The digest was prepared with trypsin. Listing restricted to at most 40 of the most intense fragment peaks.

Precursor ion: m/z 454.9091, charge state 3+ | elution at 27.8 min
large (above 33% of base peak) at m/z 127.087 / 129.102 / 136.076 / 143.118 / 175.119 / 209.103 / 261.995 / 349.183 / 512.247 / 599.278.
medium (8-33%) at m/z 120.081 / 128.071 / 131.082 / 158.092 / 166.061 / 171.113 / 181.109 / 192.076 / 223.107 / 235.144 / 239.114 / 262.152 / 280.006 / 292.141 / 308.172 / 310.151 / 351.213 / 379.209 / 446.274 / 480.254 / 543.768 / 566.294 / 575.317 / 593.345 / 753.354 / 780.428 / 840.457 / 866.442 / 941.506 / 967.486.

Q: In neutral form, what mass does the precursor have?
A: 1361.705 Da [(m/z − 1.00728) × 3].

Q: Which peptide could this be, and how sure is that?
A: AVAHTLK(carb)SYSSR 0.90

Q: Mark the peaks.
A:
143.118  a2+
136.076  imm Y
599.278  y5+
349.183  y3+
209.103  int. AH
175.119  y1+
512.247  y4+
967.486  y8-NH3+
171.113  b2+
181.109  int. AH-CO
310.151  int. AHT
593.345  b6+
480.254  b5+
158.092  y1-NH3+
262.152  y2+
351.213  a4+
239.114  int. HT
753.354  y6-NH3+
379.209  b4+
866.442  y7-NH3+
292.141  int. AHT-H2O
308.172  int. VAH

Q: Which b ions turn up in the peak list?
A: b2, b4, b5 and b6.

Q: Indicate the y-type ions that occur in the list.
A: y1, y2, y3, y4 and y5.